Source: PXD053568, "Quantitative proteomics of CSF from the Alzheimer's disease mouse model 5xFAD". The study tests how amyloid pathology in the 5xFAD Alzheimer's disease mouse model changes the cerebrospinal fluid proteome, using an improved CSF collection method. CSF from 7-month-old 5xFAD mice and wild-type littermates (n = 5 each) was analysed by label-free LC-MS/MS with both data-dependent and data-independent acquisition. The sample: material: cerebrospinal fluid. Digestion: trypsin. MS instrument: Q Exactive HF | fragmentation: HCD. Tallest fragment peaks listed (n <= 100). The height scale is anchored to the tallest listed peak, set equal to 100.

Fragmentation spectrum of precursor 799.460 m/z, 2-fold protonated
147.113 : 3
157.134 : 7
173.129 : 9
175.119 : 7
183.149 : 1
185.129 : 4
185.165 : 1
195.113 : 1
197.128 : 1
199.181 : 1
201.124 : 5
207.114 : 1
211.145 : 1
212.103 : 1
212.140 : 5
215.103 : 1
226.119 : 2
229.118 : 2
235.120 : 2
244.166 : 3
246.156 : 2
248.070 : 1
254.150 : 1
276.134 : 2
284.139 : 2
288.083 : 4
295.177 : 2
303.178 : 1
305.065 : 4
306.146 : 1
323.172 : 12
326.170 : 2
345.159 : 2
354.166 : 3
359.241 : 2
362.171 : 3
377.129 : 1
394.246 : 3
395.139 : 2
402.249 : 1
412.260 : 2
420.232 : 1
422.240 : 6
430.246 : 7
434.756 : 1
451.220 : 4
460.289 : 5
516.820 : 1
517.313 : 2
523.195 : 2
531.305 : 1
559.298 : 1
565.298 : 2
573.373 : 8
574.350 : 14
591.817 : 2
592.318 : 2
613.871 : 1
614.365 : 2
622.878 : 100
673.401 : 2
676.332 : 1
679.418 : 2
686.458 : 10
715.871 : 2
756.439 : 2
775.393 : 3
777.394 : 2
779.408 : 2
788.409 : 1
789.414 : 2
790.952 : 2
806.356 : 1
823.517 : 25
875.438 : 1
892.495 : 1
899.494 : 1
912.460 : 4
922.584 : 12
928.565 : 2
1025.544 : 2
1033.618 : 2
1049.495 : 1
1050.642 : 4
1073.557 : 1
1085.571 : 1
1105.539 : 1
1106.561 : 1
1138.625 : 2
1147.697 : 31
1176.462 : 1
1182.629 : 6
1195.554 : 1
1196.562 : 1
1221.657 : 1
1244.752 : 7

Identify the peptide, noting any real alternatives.
(-17.03)-QELPPQVHLLTLAR (99%)

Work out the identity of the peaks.
622.878 y11^2 | 1147.697 y10 | 823.517 y7 | 574.350 y10^2 | 922.584 y8 | 323.172 int(PPQ) | 686.458 y6 | 573.373 y5 | 175.119 y1 | 157.134 int(LA-CO) | 1244.752 y11 | 422.240 int(PPQV) | 460.289 y4 | 1050.642 y9 | 451.220 b4 | 912.460 b8 | 185.129 int(LA) | 354.166 b3 | 775.393 b7 | 246.156 y2 | 614.365 y11-NH3^2 | 679.418 y12^2 | 517.313 y9-NH3^2 | 1025.544 b9 | 359.241 y3 | 412.260 y7^2 | 790.952 p-NH3^2 | 1138.625 b10 | 226.119 int(PQ) | 326.170 a3 | 1033.618 y9-NH3 | 676.332 b6 | 559.298 int(PPQVH) | 211.145 int(LP) | 516.820 y9-H2O^2 | 195.113 int(PP) | 613.871 y11-H2O^2 | 183.149 int(LP-CO) | 1221.657 b11-H2O

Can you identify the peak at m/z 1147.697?
For m/z 1147.697, the assignment is y10: the last 10 residues (PQVHLLTLAR), charge 1+.

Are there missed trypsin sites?
No missed cleavages.

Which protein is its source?
Lysosomal alpha-mannosidase (Man2b1, O09159), residues 895 to 908.

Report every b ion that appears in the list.
b3, b4, b6, b7, b8, b9 and b10.